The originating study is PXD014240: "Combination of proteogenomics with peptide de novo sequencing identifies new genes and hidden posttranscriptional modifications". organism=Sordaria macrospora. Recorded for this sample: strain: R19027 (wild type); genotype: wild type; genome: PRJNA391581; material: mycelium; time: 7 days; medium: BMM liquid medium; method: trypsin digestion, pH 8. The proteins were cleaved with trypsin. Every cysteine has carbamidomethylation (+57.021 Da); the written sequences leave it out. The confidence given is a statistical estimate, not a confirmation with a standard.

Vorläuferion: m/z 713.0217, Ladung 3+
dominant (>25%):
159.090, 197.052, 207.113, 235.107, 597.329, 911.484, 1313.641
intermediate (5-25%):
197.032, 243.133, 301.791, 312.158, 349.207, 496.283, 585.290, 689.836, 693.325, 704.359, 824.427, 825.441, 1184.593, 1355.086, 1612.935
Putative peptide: AYLESFIESWSNLTFTTK (probable, 90%)
Modifications: none; Mass error: +0.8 ppm; Explained intensity: 71%; Bonds covered: 7 of 17; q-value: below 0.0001; Order not fixed by the main ion series: A1-Y2, L3-I7, S9-W10, S11-L13, T16-K18
What each peak is:
  207.11 a2
  911.48 y8
  159.09 imm W
  235.11 b2
  597.33 y5
  1313.64 y11
  1184.59 y10
  693.33 b6-H2O
  243.13 int(LE)
  824.43 b7
  496.28 y4
  349.21 y3